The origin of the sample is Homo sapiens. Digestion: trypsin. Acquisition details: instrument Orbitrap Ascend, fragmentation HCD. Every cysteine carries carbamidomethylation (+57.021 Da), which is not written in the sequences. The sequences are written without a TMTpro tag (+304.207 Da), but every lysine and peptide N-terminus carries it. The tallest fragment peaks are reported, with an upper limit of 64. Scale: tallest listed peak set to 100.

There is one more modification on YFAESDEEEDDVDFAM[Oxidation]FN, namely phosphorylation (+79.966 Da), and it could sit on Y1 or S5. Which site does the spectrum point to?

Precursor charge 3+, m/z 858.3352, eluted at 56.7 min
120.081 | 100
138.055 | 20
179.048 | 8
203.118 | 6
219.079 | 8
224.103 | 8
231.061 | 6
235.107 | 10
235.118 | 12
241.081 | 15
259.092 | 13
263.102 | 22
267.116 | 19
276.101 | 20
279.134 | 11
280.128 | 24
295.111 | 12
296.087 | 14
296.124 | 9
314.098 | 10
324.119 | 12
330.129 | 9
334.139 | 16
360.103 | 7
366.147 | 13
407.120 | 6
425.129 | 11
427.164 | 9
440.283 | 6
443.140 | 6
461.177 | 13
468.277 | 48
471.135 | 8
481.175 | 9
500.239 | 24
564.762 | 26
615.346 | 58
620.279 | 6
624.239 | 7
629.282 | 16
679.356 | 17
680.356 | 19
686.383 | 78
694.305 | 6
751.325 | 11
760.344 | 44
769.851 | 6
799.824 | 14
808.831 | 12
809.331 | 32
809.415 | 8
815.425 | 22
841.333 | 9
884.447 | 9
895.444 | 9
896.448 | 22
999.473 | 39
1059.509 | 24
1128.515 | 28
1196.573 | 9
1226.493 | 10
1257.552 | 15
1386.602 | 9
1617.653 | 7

Answer: S5 (YFAES[Phospho]DEEEDDVDFAM[Oxidation]FN). The site that agrees with b1 at 468.277, b2 at 615.346 and b3 at 686.383 is S5 and not Y1.

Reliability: firm
Fragment annotation: [(120.081, "immonium F"), (219.079, "AM[Oxidation] internal"), (231.061, "DD internal"), (241.081, "EE-H2O internal"), (259.092, "EE internal"), (263.102, "y2-NH3"), (267.116, "M[Oxidation]F-CO internal"), (280.128, "y2"), (295.111, "M[Oxidation]F internal"), (330.129, "DDV internal"), (334.139, "DFA internal"), (360.103, "EDD internal"), (366.147, "FAM[Oxidation] internal"), (427.164, "y3"), (440.283, "a1"), (468.277, "b1"), (481.175, "y4-NH3"), (615.346, "b2"), (686.383, "b3"), (815.425, "b4"), (884.447, "b5-H3PO4"), (999.473, "b6-H3PO4"), (1128.515, "b7-H3PO4"), (1226.493, "b7"), (1257.552, "b8-H3PO4"), (1386.602, "b9-H3PO4")]